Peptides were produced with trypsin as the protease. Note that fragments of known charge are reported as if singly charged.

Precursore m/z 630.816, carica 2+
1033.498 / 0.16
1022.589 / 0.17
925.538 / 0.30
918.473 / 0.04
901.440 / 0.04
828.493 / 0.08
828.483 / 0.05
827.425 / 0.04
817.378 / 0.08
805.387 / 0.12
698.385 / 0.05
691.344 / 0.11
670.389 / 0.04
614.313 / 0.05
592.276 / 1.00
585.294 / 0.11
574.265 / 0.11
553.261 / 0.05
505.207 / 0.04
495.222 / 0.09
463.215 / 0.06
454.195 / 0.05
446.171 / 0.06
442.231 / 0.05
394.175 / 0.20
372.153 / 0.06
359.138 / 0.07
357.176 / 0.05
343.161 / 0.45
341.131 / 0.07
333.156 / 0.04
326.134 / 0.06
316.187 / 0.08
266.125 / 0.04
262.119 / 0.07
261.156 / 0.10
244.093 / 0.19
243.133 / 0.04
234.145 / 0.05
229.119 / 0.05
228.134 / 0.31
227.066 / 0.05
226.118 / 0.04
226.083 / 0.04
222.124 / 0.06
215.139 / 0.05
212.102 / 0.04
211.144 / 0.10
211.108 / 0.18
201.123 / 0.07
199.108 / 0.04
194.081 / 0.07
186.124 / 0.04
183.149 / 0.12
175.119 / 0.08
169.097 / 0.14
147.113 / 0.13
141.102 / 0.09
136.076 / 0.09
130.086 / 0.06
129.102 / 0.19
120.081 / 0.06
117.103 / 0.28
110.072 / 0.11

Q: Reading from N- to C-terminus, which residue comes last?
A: The residue is lysine (K).

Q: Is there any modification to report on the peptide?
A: Yes, the peptide is modified: carbamidomethylation on C9.

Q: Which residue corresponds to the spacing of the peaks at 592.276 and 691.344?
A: With a residue mass of 99.068, valine (V) matches the gap of 99.068.

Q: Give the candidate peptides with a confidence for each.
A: VQDINVPTC(+57.02)SK
Reliability: 0.99
Lower-ranked matches: nothing close

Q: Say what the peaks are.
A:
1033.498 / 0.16 y9
1022.589 / 0.17 unassigned
925.538 / 0.30 unassigned
918.473 / 0.04 y8
901.440 / 0.04 y8-NH3
828.493 / 0.08 unassigned
828.483 / 0.05 unassigned
827.425 / 0.04 unassigned
817.378 / 0.08 unassigned
805.387 / 0.12 y7
698.385 / 0.05 unassigned
691.344 / 0.11 y6
670.389 / 0.04 unassigned
614.313 / 0.05 unassigned
592.276 / 1.00 y5
585.294 / 0.11 unassigned
574.265 / 0.11 y5-H2O
553.261 / 0.05 b5-NH3
505.207 / 0.04 unassigned
495.222 / 0.09 y4
463.215 / 0.06 unassigned
454.195 / 0.05 unassigned
446.171 / 0.06 internal-PTC(+57.02)S
442.231 / 0.05 internal-DINV
394.175 / 0.20 y3
372.153 / 0.06 unassigned
359.138 / 0.07 internal-PTC(+57.02)
357.176 / 0.05 internal-QDI
343.161 / 0.45 b3
341.131 / 0.07 unassigned
333.156 / 0.04 unassigned
326.134 / 0.06 b3-NH3
316.187 / 0.08 unassigned
266.125 / 0.04 unassigned
262.119 / 0.07 unassigned
261.156 / 0.10 unassigned
244.093 / 0.19 internal-QD
243.133 / 0.04 unassigned
234.145 / 0.05 y2
229.119 / 0.05 internal-DI
228.134 / 0.31 b2
227.066 / 0.05 unassigned
226.118 / 0.04 unassigned
226.083 / 0.04 unassigned
222.124 / 0.06 unassigned
215.139 / 0.05 unassigned
212.102 / 0.04 unassigned
211.144 / 0.10 unassigned
211.108 / 0.18 b2-NH3
201.123 / 0.07 internal-DI-CO
199.108 / 0.04 internal-PT
194.081 / 0.07 unassigned
186.124 / 0.04 unassigned
183.149 / 0.12 unassigned
175.119 / 0.08 unassigned
169.097 / 0.14 unassigned
147.113 / 0.13 y1
141.102 / 0.09 unassigned
136.076 / 0.09 unassigned
130.086 / 0.06 y1-NH3
129.102 / 0.19 y1-H2O
120.081 / 0.06 unassigned
117.103 / 0.28 unassigned
110.072 / 0.11 unassigned

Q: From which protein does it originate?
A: Mediator of DNA damage checkpoint protein 1 (LOC118267629, A0A9R0DN02, Spodoptera frugiperda), residues 451 to 461.